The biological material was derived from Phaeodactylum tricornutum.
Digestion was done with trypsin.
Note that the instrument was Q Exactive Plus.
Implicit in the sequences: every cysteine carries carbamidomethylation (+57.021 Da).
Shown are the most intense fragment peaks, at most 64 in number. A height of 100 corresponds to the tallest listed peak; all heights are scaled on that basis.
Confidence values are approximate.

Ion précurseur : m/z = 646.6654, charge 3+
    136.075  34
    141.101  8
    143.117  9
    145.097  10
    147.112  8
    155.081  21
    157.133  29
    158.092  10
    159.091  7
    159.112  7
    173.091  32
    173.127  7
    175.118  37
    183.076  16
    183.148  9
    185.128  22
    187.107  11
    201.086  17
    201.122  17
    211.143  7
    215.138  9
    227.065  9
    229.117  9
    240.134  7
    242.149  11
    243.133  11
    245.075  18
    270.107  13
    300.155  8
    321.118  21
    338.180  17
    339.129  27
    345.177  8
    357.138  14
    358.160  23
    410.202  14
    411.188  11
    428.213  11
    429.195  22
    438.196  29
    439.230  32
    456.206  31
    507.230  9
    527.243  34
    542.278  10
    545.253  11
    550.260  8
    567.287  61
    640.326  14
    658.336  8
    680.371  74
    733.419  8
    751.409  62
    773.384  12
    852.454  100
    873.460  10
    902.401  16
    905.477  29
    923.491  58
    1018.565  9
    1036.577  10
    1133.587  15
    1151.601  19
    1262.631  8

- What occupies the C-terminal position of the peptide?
  Arginine, symbol R.

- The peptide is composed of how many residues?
  It has 18 residues.

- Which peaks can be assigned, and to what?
  175.118 [y1 +R]; 338.180 [y2 +Y]; 439.230 [y3 +T]; 567.287 [y4 +Q]; 680.371 [y5 +L]; 751.409 [y6 +A]; 852.454 [y7 +T]; 923.491 [y8 +A]; 1036.577 [y9 +L]; 1151.601 [y10 +D]; 201.086 [b2 +EA]; 545.253 [b6]; 658.336 [b7 +L]; 902.401 [b9 +ED]; 158.092 [y1-NH3]; 550.260 [y4-NH3]; 905.477 [y8-H2O]; 1018.565 [y9-H2O]; 1133.587 [y10-H2O]; 1262.631 [y11-H2O]; 183.076 [b2-H2O]; 270.107 [b3-H2O]; 357.138 [b4-H2O]; 456.206 [b5-H2O]; 527.243 [b6-H2O]; 640.326 [b7-H2O]; 173.091 [a2]; 157.133 [internal AL-CO]; 159.112 [internal SV-CO]; 185.128 [internal AL]; 187.107 [internal SV]; 201.122 [internal DL-CO]; 215.138 [internal LE-CO]; 227.065 [internal ED-H2O]; 229.117 [internal DL]; 242.149 [internal LQ]; 243.133 [internal LE]; 245.075 [internal ED]; 300.155 [internal DLA]; 345.177 [internal ASSV]; 358.160 [internal LED]; 429.195 [internal ALED]; 136.075 [Y immonium]

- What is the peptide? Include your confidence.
  EASSVALEDLATALQTYR (almost certain, 99%)

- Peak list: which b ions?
  b2, b6, b7 and b9.